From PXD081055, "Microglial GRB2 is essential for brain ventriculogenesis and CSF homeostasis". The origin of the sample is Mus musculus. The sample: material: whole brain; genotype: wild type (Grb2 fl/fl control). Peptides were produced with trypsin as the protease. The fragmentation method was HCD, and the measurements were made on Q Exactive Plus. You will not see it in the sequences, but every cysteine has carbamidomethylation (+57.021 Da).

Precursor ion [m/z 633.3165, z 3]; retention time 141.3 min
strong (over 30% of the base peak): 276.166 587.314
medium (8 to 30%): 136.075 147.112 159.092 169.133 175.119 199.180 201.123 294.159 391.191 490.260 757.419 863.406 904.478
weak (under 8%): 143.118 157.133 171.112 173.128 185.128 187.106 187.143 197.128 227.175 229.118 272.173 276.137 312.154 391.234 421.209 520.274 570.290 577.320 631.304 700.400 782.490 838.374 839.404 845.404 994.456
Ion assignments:
y1	175.119
y2	276.166
y3	391.191
y4	490.260
y5	587.314
y5^2	294.159
y6	700.400
y7	757.419
y8	904.478
b4	421.209
b5	520.274
b8	863.406
b9	994.456
y5-NH3	570.290
b6-H2O	631.304
b8-H2O	845.404
int. GL-CO	143.118
int. PV-CO	169.133
int. GL	171.112
int. PV	197.128
int. VE-CO	201.123
int. VE	229.118
int. PVD	312.154
imm. Y	136.075
Best match: VGTYVEVDMFGLPVDTR
Assignment confidence: secure
Runners-up: none
Mods: none
Calculated monoisotopic mass: 1896.9292 Da
Precursor mass error: -0.8 ppm
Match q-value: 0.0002
Residues whose order the peaks leave open: V1-Y4, E6-D8